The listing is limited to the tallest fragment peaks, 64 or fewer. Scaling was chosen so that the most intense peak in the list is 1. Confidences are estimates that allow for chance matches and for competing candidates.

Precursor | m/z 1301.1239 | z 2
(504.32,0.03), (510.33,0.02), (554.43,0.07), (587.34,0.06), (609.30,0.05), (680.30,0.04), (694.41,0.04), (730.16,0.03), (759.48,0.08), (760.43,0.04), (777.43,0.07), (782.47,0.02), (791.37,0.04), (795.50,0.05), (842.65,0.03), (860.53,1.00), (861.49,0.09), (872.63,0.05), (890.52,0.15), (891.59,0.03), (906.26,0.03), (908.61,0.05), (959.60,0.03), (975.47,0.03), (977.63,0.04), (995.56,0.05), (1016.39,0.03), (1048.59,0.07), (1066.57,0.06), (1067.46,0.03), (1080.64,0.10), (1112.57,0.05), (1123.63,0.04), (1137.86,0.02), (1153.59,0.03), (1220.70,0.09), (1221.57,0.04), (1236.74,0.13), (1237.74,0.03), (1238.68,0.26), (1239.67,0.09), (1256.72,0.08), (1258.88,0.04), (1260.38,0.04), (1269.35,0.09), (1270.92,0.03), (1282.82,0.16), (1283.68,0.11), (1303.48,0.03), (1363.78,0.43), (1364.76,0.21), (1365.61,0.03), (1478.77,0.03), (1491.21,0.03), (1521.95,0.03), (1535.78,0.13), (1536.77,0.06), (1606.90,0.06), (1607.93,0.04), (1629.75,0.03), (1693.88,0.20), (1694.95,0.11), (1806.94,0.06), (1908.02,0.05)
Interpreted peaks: 504.32 -> b5-H2O, 609.30 -> y5, 680.30 -> y6, 694.41 -> b7, 759.48 -> y15-H2O^2+, 777.43 -> b8-H2O, 795.50 -> b8, 890.52 -> b9-H2O, 908.61 -> b9, 977.63 -> b10-H2O, 995.56 -> b10, 1048.59 -> b11-H2O, 1066.57 -> b11, 1067.46 -> b11 13C, 1080.64 -> y10, 1123.63 -> b12, 1220.70 -> b13-H2O, 1221.57 -> b13-H2O 13C, 1236.74 -> y25^2+, 1238.68 -> b13, 1239.67 -> b13 13C, 1363.78 -> y13, 1364.76 -> y13 13C, 1478.77 -> y14, 1521.95 -> b16, 1535.78 -> y15, 1536.77 -> y15 13C, 1606.90 -> y16, 1607.93 -> y16 13C, 1693.88 -> y17, 1694.95 -> y17 13C, 1806.94 -> y18, 1908.02 -> y19
Peptide matches:
* EHIAATATISAGDPSVGETIAEAM[+15.9949]DK, probable
Calculated mass: 2600.2276 Da
Mass error: +2.2 ppm
Backbone bonds with an ion: 11 of 25
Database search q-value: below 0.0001
Protein: Chaperonin GroEL (groEL, U1F8I4)
Observed mass: 2600.233 Da
Order not shown by the fragments: H2-A7, P14-V16, G17-I20, E22-K26

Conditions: Organism(s): Cutibacterium granulosum DSM 20700. Proteins were digested with trypsin. Fragmentation was carried out by CID, with Orbitrap Fusion Lumos as the instrument. Low-resolution MS/MS; allow 0.5 m/z on fragment masses.